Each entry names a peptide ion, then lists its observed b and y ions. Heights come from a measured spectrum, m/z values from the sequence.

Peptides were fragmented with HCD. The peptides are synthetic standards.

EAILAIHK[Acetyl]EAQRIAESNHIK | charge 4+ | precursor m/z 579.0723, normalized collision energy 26
147.113 20 y1;
201.087 40 b2;
260.197 10 y2;
568.304 220 y14+++;
598.331 20 y5;
605.999 320 y15+++;
629.678 999 y16+++;
633.849 30 y11++;
667.373 809 y17+++;
698.371 40 y12++;
705.067 240 y18+++;
727.373 10 y6;
728.746 40 y19+++;
783.423 100 y13++;
798.410 10 y7;
851.953 60 y14++;
944.013 20 y16++

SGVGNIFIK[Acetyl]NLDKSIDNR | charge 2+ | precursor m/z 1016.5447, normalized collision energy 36
175.119 150 y1;
244.129 130 b3;
289.162 999 y2;
415.194 310 b5;
528.278 170 b6;
604.305 300 y5;
732.400 679 y6;
752.910 90 y12++;
847.427 120 y7;
960.511 160 y8;
1074.554 470 y9;
1244.659 480 y10;
1357.743 380 y11;
1504.812 460 y12

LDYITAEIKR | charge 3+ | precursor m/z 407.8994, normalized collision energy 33
175.119 230 y1;
208.653 20 y3++;
229.118 120 b2;
273.174 10 y4++;
303.214 70 y2;
308.692 70 y5++;
359.216 150 y6++;
392.182 40 b3;
415.758 70 y7++;
416.298 150 y3;
497.290 20 y8++;
545.341 190 y4;
554.803 10 y9++;
616.378 340 y5;
717.425 999 y6;
830.509 190 y7

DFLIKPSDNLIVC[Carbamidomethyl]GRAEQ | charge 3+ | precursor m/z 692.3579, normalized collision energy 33
147.076 150 y1;
263.103 330 b2;
360.658 90 y6++;
376.187 390 b3;
410.193 100 y7++;
489.271 110 b4;
503.257 20 y4;
515.764 40 b9++;
560.279 330 y5;
572.306 50 b10++;
617.366 10 b5;
720.309 709 y6;
729.854 30 y13++;
793.901 40 y14++;
819.378 999 y7;
906.985 10 y16++;
916.477 50 b8;
932.462 210 y8;
1030.520 240 b9;
1143.604 140 b10

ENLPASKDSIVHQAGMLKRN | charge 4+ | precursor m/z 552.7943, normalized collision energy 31
133.061 20 y1;
244.093 260 b2;
289.162 10 y2;
352.191 40 y9+++;
357.177 40 b3;
385.213 30 y10+++;
417.257 30 y3;
451.919 30 y12+++;
459.253 60 y8++;
527.782 190 y9++;
530.341 20 y4;
532.959 20 y14+++;
561.970 70 y15+++;
577.317 100 y10++;
585.649 120 y16+++;
618.000 999 y17+++;
633.859 20 y11++;
655.695 100 y18+++;
677.375 30 y12++;
693.709 20 y19+++;
718.403 40 y6;
734.888 50 y13++;
789.440 40 y7;
798.936 20 y14++;
842.452 50 y15++;
877.970 20 y16++;
917.499 30 y8;
926.497 20 y17++